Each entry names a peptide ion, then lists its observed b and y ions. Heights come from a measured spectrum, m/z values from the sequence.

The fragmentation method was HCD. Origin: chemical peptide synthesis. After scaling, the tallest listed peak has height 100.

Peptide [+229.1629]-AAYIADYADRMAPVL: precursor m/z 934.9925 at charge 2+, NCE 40
231.170;22 (y2)
301.207;99 (b1)
328.223;21 (y3)
372.244;100 (b2)
535.308;94 (b3)
648.392;41 (b4)
670.346;18 (b10^2+)
686.402;54 (y6)
719.429;21 (b5)
834.456;78 (b6)
997.519;16 (b7)
1035.529;48 (y9)
1183.583;10 (b9)
1221.593;11 (y11)
1334.677;8 (y12)

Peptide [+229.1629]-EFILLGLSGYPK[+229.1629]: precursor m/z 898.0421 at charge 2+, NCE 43
359.213;65 (b1)
376.276;16 (y1)
473.328;100 (y2)
506.281;86 (b2)
619.365;69 (b3)
636.392;5 (y3)
693.413;8 (y4)
732.449;41 (b4)
780.445;10 (y5)
845.533;14 (b5)
893.529;2 (y6)
902.555;15 (b6)
950.551;9 (y7)
1015.639;4 (b7)
1063.635;5 (y8)
1102.671;2 (b8)
1159.692;1 (b9)
1176.719;2 (y9)

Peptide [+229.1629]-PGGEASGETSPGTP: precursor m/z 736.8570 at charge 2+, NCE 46
116.071;100 (y1)
217.118;19 (y2)
274.140;6 (y3)
371.193;7 (y4)
384.244;24 (b2)
441.266;26 (b3)
570.308;100 (b4)
641.346;52 (b5)
728.378;49 (b6)
785.399;53 (b7)
914.442;62 (b8)
1015.489;16 (b9)
1102.521;7 (b10)

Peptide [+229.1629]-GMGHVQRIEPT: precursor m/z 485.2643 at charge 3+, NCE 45
120.066;4 (y1)
217.118;29 (y2)
287.192;22 (b1)
306.660;29 (b4^2+)
356.194;5 (b5^2+)
418.232;40 (b2)
420.223;8 (b6^2+)
475.254;100 (b3)
490.270;6 (y8^2+)
498.274;15 (b7^2+)
554.816;2 (b8^2+)
612.313;20 (b4)
615.346;2 (y5)
619.337;2 (b9^2+)
711.381;5 (b5)
743.405;6 (y6)
839.440;2 (b6)
842.473;5 (y7)

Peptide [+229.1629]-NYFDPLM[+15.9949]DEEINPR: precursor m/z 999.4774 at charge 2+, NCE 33
175.119;4 (y1)
272.172;18 (y2)
344.213;30 (b1)
386.215;5 (y3)
499.299;15 (y4)
507.276;22 (b2)
628.341;8 (y5)
654.345;14 (b3)
757.384;26 (y6)
769.372;100 (b4)
866.425;2 (b5)
872.411;4 (y7)
979.509;5 (b6)
1229.583;16 (y10)
1241.571;2 (b8)
1344.610;1 (y11)

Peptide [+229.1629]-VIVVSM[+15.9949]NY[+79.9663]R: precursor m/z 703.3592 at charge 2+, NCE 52
175.119;39 (y1)
329.239;100 (b1)
418.149;9 (y2)
442.323;73 (b2)
532.192;9 (y3)
541.391;41 (b3)
640.460;10 (b4)
727.492;3 (b5)